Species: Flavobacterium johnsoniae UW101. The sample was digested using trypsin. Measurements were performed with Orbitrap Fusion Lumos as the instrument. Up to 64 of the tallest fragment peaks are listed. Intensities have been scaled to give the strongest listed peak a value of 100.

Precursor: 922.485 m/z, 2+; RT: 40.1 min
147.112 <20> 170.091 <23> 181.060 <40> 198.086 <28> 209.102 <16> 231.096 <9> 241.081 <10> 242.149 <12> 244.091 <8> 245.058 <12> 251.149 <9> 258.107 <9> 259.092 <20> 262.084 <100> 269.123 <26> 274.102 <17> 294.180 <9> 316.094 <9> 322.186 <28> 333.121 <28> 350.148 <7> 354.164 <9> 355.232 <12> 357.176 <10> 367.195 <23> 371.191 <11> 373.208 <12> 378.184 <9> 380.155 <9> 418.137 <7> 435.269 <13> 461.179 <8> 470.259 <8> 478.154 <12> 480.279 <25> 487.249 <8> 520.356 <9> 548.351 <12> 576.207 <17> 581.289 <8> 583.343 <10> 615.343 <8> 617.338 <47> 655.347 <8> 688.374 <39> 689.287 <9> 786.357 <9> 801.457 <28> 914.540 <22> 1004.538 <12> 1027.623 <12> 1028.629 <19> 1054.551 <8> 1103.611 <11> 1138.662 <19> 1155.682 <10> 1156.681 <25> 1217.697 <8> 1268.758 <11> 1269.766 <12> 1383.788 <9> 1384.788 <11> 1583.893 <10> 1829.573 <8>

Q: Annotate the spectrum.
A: y1 = 147.112, y3 = 367.195, y4 = 480.279, y5 = 617.338, y6 = 688.374, y7 = 801.457, y8 = 914.540, y9 = 1027.623, y10 = 1155.682, y11 = 1268.758, y12 = 1383.788, b2 = 262.084, b3 = 333.121, b4 = 461.179, b5 = 576.207, b6 = 689.287, y10-NH3 = 1138.662, b2-CH4SO = 198.086, b2-NH3 = 245.058, b3-CH4SO = 269.123, b3-NH3 = 316.094, int AH = 209.102, int IQ = 242.149, int QD = 244.091, int HL = 251.149, int IAH = 322.186, int IQL = 355.232, int QDI = 357.176, int LIAH = 435.269, int DIQL = 470.259, y11 13C = 1269.766, y12 13C = 1384.788

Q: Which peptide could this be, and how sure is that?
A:
  NM[Oxidation]AQDIQLLIAHLGYK | almost certain
Probably mixed in: EEIQEIVEFLKNPEK [z=2] - b2 = 259.092, y3 = 373.208, y4 = 487.249, y5 = 615.343, y8 = 1004.538, y9 = 1103.611